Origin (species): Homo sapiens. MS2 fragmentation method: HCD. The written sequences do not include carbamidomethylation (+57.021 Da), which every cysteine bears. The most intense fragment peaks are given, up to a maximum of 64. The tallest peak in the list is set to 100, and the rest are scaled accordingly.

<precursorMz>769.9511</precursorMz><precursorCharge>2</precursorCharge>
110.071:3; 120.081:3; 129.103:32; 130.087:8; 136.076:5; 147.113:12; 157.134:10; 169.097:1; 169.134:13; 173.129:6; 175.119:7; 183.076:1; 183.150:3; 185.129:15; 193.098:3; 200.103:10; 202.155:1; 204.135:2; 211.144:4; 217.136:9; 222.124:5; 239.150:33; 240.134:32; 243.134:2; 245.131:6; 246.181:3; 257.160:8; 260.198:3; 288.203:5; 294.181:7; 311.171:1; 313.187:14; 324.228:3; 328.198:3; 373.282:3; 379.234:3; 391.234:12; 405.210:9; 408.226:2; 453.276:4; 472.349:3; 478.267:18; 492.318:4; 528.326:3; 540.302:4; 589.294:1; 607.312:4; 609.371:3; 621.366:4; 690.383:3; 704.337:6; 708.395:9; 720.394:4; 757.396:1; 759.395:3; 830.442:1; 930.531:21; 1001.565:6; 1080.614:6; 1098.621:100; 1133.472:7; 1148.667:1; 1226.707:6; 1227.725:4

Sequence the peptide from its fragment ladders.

Precursor at m/z 769.9511 and 2+, hence neutral mass 1537.888 Da.

In the y series, reading runs from the C-terminus and begins at water plus a proton (19.018):
y1 147.113: +128.095 = K
y2 294.181: +147.068 = F
y3 391.234: +97.053 = P
y4 478.267: +87.033 = S
y5 607.312: +129.045 = E
y6 720.394: +113.082 = L/I
y8 930.531: +210.137 = perhaps L/I + P (order unknown)
y9 1001.565: +71.034 = A
y10 1098.621: +97.056 = P
y11 1226.707: +128.086 = K
Interval from the last y ion to the full peptide (MH+): 312.19 = tentatively R + R

b ions read from the N-terminal end; the starting point is a proton (1.007):
b2 185.129: +184.122 = perhaps A + L/I (order unknown)
b3 313.187: +128.058 = Q
b? 609.371: +296.184 = an unassigned stretch
b? 1148.667: +539.296 = an unassigned stretch
MH+ - H2O - last b ion: 372.22 = an unassigned stretch

What the steps support is [184.122]QKPA[210.137]LESPFK; they leave the rest open. L = Leu or Ile.

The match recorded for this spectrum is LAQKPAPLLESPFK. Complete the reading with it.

184.122: LA, 184.121 by calculation
210.137: PL, 210.137 by calculation
The peptide's calculated mass is 1537.887 Da.

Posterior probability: 99%
Ion assignments:
147.113 y1
294.181 y2
391.234 y3
478.267 y4
607.312 y5
720.394 y6
930.531 y8
1001.565 y9
1098.621 y10
1226.707 y11
185.129 b2
313.187 b3
609.371 b6
1148.667 b11
129.103 y1-H2O
130.087 y1-NH3
589.294 y5-H2O
1080.614 y10-H2O
157.134 a2
169.097 int PA
183.150 int PL-CO
200.103 int AQ
211.144 int PL
243.134 int LE
257.160 int QK
324.228 int PLL
328.198 int AQK
379.234 int PAPL
492.318 int PAPLL
540.302 int PLLES
120.081 immonium F